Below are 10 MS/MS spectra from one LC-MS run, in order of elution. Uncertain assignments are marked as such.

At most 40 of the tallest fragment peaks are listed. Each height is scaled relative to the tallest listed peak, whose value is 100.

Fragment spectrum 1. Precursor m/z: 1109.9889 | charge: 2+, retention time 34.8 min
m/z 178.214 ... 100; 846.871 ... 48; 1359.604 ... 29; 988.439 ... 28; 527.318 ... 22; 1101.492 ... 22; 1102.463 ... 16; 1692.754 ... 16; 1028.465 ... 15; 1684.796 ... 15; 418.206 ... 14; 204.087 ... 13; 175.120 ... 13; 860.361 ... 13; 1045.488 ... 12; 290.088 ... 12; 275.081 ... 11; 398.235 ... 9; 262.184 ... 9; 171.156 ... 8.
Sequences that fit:
#1 YPNC(cam)PLDKENPTQEDQDR 0.90
PTMs: carbamidomethylation on C4; Elemental formula: C91H139N27O36S; Monoisotopic mass: 2217.9597 Da; Intensity explained: 39%; Bond coverage: 7 of 17
Peak annotations:
  175.120 y1
  418.206 y3
  860.361 b7
  988.439 b8
  1028.465 y17++
  1101.492 precursor-NH3++
  1102.463 y9
  1359.604 y11
  1684.796 y14

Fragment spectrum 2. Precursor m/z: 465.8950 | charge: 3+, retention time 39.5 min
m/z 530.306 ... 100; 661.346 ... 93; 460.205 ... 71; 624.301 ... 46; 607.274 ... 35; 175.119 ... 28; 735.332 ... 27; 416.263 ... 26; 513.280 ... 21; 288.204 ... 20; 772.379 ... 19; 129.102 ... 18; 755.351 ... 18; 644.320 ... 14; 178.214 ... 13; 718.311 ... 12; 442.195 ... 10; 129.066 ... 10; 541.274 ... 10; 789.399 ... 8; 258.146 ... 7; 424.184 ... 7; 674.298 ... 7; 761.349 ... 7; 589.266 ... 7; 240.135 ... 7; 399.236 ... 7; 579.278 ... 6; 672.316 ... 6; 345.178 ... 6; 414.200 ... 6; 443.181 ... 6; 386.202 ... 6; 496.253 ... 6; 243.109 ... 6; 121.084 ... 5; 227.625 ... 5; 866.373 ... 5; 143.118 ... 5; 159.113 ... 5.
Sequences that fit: not identified

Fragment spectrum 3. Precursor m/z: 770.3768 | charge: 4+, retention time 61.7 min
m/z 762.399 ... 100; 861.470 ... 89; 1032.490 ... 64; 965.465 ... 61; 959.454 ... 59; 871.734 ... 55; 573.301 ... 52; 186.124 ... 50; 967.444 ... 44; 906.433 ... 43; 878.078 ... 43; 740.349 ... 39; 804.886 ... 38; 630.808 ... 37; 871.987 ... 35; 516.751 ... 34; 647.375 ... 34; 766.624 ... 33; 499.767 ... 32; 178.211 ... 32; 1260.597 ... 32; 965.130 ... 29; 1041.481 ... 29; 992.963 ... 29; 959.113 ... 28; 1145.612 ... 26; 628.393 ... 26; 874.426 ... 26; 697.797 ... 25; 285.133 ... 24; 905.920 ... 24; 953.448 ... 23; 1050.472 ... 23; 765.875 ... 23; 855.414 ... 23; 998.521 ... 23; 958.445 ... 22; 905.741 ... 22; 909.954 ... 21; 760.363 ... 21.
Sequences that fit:
#1 GKW(ox)ERPFDVEATKEEDFHVDQATTVK 0.30
Peak annotations:
  186.124 b2
  285.133 int. FH
  499.767 y9++
  516.751 b8++
  573.301 y10++
  630.808 b10++
  647.375 y6
  762.399 y7
  765.875 precursor-H2O++++
  861.470 y8
  874.426 y15++
  909.954 b15++
  958.445 b16-H2O++
  965.130 y24+++
  965.465 y17-H2O++
  967.444 b16++
  998.521 y9
  1032.490 b8
  1145.612 y10
  1260.597 b10

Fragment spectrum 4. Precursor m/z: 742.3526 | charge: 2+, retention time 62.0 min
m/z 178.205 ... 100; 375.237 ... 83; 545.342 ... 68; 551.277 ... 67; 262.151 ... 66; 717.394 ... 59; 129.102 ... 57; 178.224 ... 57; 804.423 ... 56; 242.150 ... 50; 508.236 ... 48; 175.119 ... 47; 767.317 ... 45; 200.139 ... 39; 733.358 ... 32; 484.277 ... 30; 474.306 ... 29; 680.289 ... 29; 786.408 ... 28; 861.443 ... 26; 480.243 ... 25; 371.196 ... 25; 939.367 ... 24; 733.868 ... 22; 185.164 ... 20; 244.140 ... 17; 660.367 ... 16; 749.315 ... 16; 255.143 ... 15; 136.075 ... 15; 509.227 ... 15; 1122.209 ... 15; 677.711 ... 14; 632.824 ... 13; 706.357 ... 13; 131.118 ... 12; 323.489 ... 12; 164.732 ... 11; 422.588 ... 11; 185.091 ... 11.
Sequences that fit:
#1 IQIEDGSGDAVLSR with an aluminium ion in place of three protons (+23.958 Da) (unlocalised) 0.90
Peak annotations:
  175.119 y1
  242.150 b2
  244.140 y2-H2O
  262.151 y2
  375.237 y3
  474.306 y4
  480.243 a4
  508.236 b4
  545.342 y5
  660.367 y6
  680.289 b6
  717.394 y7
  733.358 precursor-H2O++
  749.315 b7-H2O
  767.317 b7
  786.408 y8-H2O
  804.423 y8
  861.443 y9
  939.367 b9

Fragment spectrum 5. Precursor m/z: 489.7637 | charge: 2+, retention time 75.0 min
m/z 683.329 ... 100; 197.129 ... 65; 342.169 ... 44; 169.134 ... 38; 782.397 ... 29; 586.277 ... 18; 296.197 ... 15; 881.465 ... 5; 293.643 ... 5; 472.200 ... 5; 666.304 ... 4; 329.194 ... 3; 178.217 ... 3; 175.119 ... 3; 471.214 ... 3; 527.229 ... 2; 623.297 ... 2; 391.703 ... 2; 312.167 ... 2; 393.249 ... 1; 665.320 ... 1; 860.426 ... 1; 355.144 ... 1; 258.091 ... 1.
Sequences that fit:
#1 PVVPPC(cam)PGR 0.99
PTMs: carbamidomethylation on C6; Elemental formula: C43H71N13O11S; Monoisotopic mass: 977.5117 Da; Intensity explained: 97%; Bond coverage: 6 of 8
Peak annotations:
  169.134 a2
  175.119 y1
  197.129 b2
  258.091 int. PC(cam)
  293.643 y5++
  296.197 b3
  312.167 y3-NH3
  329.194 y3
  342.169 y6++
  355.144 int. PPC(cam)
  391.703 y7++
  393.249 b4
  471.214 y4-H2O
  472.200 y4-NH3
  586.277 y5
  666.304 y6-NH3
  683.329 y6
  782.397 y7
  881.465 y8

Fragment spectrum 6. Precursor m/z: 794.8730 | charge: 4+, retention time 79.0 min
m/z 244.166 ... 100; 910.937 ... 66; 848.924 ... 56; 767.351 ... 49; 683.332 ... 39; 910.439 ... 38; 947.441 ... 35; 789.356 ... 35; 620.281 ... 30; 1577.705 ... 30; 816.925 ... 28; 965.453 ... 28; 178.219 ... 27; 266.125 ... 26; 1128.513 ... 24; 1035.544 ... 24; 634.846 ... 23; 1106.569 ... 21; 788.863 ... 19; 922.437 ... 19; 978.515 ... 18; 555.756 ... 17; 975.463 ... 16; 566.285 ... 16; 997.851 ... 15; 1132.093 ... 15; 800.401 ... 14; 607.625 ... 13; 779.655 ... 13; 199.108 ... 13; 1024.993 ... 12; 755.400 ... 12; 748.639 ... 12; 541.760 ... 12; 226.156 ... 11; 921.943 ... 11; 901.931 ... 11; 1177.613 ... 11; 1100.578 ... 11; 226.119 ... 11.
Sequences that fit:
#1 HQPQEFPTYVEPTN(deam)DEIC(cam)EAFRKDPK 0.65
Peak annotations:
  199.108 int. PT
  226.119 int. QP
  226.156 y2-H2O
  244.166 y2
  266.125 b2
  555.756 b9-H2O++
  607.625 y15+++
  620.281 b5
  767.351 b6
  901.931 y15-H2O++
  910.937 y15++
  947.441 b8-H2O
  965.453 b8
  975.463 y16++
  1024.993 y17++
  1128.513 b9

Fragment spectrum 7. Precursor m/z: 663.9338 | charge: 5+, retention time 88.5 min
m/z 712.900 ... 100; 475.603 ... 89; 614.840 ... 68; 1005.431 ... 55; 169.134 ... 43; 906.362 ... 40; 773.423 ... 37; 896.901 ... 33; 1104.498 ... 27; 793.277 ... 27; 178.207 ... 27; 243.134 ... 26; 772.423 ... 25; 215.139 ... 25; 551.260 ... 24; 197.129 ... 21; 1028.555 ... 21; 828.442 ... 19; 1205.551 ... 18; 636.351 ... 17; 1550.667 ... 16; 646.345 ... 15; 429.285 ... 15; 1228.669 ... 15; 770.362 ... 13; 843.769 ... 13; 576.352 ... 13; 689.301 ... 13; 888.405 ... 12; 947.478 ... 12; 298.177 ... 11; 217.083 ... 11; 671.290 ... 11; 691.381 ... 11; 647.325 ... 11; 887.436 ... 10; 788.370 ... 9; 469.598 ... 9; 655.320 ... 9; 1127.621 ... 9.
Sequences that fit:
#1 LESEETVVLEAHDAN(-nh3)GDVPVTVTVHDFPGKK 0.35
Peak annotations:
  169.134 int. VP-CO
  197.129 int. VP
  215.139 a2
  217.083 int. ES
  243.134 b2
  298.177 int. PVT
  429.285 y4
  475.603 y13+++
  576.352 y5
  614.840 y11++
  671.290 b6-H2O
  689.301 b6
  691.381 y6
  712.900 y13++
  770.362 b7-H2O
  788.370 b7
  828.442 y7
  887.436 b8
  896.901 b17++
  1028.555 y9
  1127.621 y10
  1228.669 y11

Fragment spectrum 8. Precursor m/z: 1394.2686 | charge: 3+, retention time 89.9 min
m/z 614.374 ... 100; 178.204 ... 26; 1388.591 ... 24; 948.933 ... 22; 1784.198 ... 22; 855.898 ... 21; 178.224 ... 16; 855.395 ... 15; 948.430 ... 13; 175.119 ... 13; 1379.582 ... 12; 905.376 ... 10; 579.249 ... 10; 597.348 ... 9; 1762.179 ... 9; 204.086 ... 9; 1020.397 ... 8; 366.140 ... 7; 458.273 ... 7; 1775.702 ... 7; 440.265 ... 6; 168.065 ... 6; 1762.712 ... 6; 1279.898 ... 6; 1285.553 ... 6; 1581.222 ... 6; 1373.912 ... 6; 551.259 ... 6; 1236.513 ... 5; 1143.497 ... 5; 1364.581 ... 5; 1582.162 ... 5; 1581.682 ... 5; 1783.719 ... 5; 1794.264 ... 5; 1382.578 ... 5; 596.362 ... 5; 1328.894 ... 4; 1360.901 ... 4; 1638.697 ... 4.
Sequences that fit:
#1 TPENHPNDDLTMNYC(cam)RNPDADTGPWC(cam)FTMDPSVRR selected as M+1 0.50
Peak annotations:
  175.119 y1
  551.259 a5
  579.249 b5
  596.362 y5-H2O
  597.348 y5-NH3
  614.374 y5
  855.395 y14++
  855.898 y14++ isotope
  905.376 b8
  948.430 y16++
  948.933 y16++ isotope
  1020.397 b9
  1783.719 b30++

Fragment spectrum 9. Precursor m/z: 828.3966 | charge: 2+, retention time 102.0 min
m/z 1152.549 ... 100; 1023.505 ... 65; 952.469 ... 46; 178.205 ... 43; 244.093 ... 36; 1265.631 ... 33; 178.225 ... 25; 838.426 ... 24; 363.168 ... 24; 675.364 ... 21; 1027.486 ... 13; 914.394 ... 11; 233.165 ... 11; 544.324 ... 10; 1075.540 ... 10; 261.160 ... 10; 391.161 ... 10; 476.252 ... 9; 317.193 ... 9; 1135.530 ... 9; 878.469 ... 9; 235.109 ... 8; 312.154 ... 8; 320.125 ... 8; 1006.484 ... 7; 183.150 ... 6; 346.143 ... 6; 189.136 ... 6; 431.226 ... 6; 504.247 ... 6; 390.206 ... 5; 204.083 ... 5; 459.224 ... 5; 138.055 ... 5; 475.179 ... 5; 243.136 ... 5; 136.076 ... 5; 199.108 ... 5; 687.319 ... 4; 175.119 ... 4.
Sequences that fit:
#1 AGDFLEANYMNLQR(me) 0.85
PTMs: methylation on R14; Elemental formula: C72H110N20O23S; Monoisotopic mass: 1654.7773 Da; Intensity explained: 72%; Bond coverage: 10 of 13
Peak annotations:
  136.076 Imm-Y
  189.136 y1
  233.165 int. FL-CO
  243.136 int. LE
  244.093 b3
  261.160 int. FL
  317.193 y2
  320.125 int. GDF
  363.168 a4
  390.206 int. FLE
  391.161 b4
  476.252 a5
  504.247 b5
  544.324 y4
  675.364 y5
  838.426 y6
  952.469 y7
  1006.484 y8-NH3
  1023.505 y8
  1135.530 y9-NH3
  1152.549 y9
  1265.631 y10

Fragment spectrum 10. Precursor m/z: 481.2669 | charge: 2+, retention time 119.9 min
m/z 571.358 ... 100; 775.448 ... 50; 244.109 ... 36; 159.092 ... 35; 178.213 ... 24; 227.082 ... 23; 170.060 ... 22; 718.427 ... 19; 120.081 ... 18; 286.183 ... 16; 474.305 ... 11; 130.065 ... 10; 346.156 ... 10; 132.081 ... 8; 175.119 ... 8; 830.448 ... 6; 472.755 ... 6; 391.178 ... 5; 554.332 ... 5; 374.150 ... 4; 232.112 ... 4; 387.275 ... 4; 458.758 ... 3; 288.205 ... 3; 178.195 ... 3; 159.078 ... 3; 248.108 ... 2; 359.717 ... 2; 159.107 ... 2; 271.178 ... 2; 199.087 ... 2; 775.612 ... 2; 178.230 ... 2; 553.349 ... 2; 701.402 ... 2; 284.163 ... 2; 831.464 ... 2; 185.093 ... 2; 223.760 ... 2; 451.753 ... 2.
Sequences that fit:
#1 WGFPSVLR 0.99
PTMs: none; Elemental formula: C47H68N12O10; Monoisotopic mass: 960.5181 Da; Intensity explained: 71%; Bond coverage: 7 of 7
Peak annotations:
  120.081 Imm-F
  159.092 Imm-W
  175.119 y1
  185.093 int. PS
  244.109 b2
  271.178 y2-NH3
  284.163 int. PSV
  286.183 y5++
  288.205 y2
  359.717 y6++
  387.275 y3
  391.178 b3
  472.755 precursor-NH3++
  474.305 y4
  553.349 y5-H2O
  554.332 y5-NH3
  571.358 y5
  701.402 y6-NH3
  718.427 y6
  775.448 y7

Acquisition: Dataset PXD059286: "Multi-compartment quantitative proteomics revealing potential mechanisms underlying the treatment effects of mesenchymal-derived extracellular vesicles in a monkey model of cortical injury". In terms of species, the sample is from Macaca mulatta. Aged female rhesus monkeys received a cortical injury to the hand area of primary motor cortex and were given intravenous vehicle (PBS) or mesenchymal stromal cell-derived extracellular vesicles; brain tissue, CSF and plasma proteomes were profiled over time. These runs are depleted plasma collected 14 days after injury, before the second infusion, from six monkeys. Conditions of this sample: material: depleted plasma; health: cortical injury of primary motor cortex; time: 14 days after injury (before second infusion). Protein digestion was performed with trypsin. Mass spectrometer: Orbitrap Fusion Lumos. Fragmentation method: HCD.